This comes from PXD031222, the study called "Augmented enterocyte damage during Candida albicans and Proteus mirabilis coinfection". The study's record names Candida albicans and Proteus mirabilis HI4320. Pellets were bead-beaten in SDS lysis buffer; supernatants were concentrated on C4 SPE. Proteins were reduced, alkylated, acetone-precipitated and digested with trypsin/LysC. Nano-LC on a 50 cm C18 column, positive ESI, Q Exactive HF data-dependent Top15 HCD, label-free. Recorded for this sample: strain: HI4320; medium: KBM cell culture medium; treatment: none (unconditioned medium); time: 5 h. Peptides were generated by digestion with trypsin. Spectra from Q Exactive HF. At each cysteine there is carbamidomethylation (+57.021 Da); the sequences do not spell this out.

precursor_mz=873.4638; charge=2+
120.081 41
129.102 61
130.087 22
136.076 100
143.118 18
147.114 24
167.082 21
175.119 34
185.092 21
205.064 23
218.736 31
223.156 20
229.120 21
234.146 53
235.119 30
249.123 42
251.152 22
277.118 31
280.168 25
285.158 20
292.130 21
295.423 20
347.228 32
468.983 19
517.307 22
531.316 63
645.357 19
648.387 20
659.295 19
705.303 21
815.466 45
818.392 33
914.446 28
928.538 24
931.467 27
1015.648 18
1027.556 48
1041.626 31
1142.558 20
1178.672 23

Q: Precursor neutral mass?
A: It is 1744.913 Da, since (m/z − 1.00728) × 2 gives that value.

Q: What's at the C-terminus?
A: That is lysine (K).

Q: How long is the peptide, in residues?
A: The peptide has 15 residues.

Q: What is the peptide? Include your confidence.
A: EFYQHLIVANPSLSK
Conf.: very high, 99%
Lower-ranked matches: none

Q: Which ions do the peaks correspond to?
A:
mz,ion
120.081,Imm-F
129.102,y1-H2O
130.087,y1-NH3
136.076,Imm-Y
147.114,y1
167.082,int PS-H2O
185.092,int PS
223.156,int HL-CO
234.146,y2
249.123,a2
251.152,int HL
277.118,b2
285.158,int VAN
292.130,int YQ
347.228,y3
531.316,y5
645.357,y6
705.303,b5
815.466,y8
818.392,b6
914.446,b7-NH3
928.538,y9
931.467,b7
1041.626,y10
1178.672,y11

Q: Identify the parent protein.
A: Deoxyribodipyrimidine photo-lyase (phrB, B4F185, Proteus mirabilis), residues 285 to 299.